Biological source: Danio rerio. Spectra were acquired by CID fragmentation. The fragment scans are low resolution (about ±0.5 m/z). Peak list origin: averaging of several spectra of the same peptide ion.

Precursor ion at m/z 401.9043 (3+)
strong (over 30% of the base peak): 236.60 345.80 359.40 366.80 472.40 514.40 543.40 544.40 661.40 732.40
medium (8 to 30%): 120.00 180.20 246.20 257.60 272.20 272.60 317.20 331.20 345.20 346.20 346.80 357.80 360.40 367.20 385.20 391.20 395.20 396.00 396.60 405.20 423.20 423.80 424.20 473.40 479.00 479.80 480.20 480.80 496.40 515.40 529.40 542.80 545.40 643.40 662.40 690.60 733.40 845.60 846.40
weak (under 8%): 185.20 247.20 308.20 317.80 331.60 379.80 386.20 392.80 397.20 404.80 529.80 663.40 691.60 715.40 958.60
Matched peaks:
- 246.20: y2 +VK
- 359.40: y3 +L
- 180.20: y3 2+
- 472.40: y4 +L
- 543.40: y5 +A
- 272.20: y5 2+
- 690.60: y6 +F
- 345.80: y6 2+
- 385.20: b4
- 514.40: b5 +E
- 257.60: b5 2+
- 661.40: b6 +F
- 331.20: b6 2+
- 732.40: b7 +A
- 366.80: b7 2+
- 845.60: b8 +L
- 423.20: b8 2+
- 958.60: b9 +L
- 479.80: b9 2+
- 529.40: b10 2+ +V
- 643.40: b6-H2O
- 357.80: b7-H2O 2+
- 396.00: parent-H2O 3+
- 120.00: imm. F
- 360.40: y3 isotope
- 473.40: y4 isotope
- 515.40: b5 isotope
- 544.40: y5 isotope
- 662.40: b6 isotope
- 733.40: b7 isotope
- 846.40: b8 isotope
Rank 1: IGVDEFALLVK (very strong, 99%)
Modifications: none | Chemical formula: C57H94N12O16 | Matched intensity: 73% | Bond coverage: 7 of 10